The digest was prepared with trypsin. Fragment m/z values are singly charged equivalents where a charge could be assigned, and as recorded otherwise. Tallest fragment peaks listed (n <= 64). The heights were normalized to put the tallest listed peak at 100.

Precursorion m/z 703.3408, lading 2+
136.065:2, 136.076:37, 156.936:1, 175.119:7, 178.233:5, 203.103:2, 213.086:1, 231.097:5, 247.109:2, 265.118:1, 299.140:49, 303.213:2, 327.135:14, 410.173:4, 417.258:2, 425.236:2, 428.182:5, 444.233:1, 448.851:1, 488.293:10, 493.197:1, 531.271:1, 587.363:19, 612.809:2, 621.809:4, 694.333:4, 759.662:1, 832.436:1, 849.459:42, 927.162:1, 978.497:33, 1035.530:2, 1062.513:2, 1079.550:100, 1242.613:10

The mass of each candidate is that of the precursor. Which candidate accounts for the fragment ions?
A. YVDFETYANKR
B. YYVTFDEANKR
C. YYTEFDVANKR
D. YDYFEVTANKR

Answer: C

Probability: 99%
Explained peaks:
136.076,imm Y
175.119,y1
203.103,internal TE-CO
213.086,internal TE-H2O
231.097,internal TE
247.109,internal YT-H2O
265.118,internal YT
299.140,a2
303.213,y2
327.135,b2
410.173,b3-H2O
417.258,y3
425.236,y7 2+
428.182,b3
488.293,y4
493.197,internal TEFD
531.271,y9-H2O 2+
587.363,y5
612.809,y10-H2O 2+
621.809,y10 2+
694.333,precursor-H2O 2+
832.436,y7-NH3
849.459,y7
978.497,y8
1062.513,y9-NH3
1079.550,y9
1242.613,y10